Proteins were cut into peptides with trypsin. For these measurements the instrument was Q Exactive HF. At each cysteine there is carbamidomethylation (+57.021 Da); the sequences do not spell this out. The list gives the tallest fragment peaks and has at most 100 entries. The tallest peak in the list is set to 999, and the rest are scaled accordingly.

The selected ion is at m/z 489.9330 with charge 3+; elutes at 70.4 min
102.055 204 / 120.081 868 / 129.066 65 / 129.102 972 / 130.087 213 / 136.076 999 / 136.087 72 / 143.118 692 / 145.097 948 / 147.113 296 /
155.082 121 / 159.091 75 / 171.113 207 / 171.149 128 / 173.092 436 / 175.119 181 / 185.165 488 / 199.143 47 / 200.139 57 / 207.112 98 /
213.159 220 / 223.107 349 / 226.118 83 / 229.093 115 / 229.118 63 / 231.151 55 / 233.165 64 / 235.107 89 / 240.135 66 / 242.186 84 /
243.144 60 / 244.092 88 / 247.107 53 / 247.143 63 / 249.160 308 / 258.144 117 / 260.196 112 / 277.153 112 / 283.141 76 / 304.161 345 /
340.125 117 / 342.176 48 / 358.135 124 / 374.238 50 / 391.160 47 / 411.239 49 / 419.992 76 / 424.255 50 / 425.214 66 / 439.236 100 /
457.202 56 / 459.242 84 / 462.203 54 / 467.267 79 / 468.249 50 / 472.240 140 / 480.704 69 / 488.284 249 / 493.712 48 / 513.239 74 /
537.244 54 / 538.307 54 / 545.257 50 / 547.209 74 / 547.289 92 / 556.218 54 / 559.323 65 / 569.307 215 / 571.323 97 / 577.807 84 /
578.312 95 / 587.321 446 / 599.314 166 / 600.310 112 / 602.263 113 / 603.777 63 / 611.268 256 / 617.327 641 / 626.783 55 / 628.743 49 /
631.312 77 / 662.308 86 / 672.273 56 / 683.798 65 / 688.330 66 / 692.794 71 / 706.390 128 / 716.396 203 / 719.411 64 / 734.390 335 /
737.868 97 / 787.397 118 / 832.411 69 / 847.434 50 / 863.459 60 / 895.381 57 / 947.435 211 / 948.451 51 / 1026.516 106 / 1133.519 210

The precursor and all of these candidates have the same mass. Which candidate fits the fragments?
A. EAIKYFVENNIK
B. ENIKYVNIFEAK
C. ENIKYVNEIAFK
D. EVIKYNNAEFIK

Option A.

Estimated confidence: firm
Fragment annotation: 102.055: a(1); 120.081: imm(F); 129.102: y(1)-H2O; 130.087: y(1)-NH3; 136.076: imm(Y); 147.113: y(1); 173.092: a(2); 242.186: y(2)-H2O; 260.196: y(2); 340.125: internal ENN-H2O; 342.176: internal NNI; 358.135: internal ENN; 374.238: y(3); 424.255: b(4)-H2O; 457.202: internal VENN; 488.284: y(4); 569.307: y(9)-NH3²⁺; 577.807: y(9)²⁺; 578.312: y(9)²⁺+i; 587.321: b(5)-H2O; 599.314: y(5)-H2O; 600.310: y(5)-NH3; 617.327: y(5); 716.396: y(6); 734.390: b(6)-H2O; 863.459: y(7); 1026.516: y(8)